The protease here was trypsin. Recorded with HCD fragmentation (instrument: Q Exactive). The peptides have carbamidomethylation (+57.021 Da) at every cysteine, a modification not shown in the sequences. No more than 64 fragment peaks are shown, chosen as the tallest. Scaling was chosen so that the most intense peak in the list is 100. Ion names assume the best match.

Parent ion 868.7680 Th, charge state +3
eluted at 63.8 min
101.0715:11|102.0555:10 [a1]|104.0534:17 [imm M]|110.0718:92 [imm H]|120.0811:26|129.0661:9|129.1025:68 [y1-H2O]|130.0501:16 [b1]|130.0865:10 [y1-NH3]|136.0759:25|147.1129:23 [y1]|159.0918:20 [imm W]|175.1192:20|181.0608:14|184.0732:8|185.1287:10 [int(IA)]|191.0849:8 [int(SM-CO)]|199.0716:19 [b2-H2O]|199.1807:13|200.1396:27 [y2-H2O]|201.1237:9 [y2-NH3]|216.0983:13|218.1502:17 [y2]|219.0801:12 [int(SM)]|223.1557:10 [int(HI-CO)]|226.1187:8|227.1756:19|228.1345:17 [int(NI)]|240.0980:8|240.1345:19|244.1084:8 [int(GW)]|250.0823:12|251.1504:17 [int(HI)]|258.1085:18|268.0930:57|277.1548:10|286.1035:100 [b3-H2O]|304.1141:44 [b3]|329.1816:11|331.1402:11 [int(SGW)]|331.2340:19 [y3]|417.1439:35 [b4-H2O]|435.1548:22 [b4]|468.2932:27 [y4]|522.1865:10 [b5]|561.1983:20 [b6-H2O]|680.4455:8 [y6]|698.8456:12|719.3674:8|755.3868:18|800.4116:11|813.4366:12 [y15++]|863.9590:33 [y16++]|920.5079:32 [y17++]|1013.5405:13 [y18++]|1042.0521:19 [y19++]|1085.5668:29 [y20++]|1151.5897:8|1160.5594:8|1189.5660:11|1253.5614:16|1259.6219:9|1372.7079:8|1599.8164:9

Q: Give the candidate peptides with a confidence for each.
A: [Acetyl]-SSSMSGWLTSSNISGREDLVHIAK
Probability correct: 0.99

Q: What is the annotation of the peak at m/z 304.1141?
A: For m/z 304.1141, the assignment is b3: the first 3 residues (SSS), charge 1+.